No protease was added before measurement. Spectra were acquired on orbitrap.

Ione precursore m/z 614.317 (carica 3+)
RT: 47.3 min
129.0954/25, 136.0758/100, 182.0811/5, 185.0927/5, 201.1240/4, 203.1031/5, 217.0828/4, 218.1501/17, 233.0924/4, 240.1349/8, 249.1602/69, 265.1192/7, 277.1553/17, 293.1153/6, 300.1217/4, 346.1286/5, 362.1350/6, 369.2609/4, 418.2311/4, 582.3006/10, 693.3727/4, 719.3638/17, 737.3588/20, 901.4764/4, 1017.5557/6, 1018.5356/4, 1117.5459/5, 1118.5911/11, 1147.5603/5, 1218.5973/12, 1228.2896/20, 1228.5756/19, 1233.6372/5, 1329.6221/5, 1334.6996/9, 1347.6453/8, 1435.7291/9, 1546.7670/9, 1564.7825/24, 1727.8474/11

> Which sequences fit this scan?
LYETTDTTTRLQAEKA
Match confidence: firm, 99%

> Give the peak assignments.
136.0758 -> imm Y, 249.1602 -> a(2), 1564.7825 -> y(14), 218.1501 -> y(2), 277.1553 -> b(2), 1727.8474 -> y(15), 1334.6996 -> y(12), 1435.7291 -> y(13), 1546.7670 -> y(14)-H2O, 265.1192 -> int. YE-CO, 293.1153 -> int. YE, 1017.5557 -> y(9), 185.0927 -> int. TT-H2O, 1233.6372 -> y(11), 203.1031 -> int. TT, 418.2311 -> y(4), 201.1240 -> y(2)-NH3, 217.0828 -> int. TD

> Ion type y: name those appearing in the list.
y2, y4, y9, y11, y12, y13, y14 and y15.

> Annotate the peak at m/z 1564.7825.
At m/z 1564.7825 the ion is y(14), which denotes the last 14 residues (ETTDTTTRLQAEKA), charge 1+.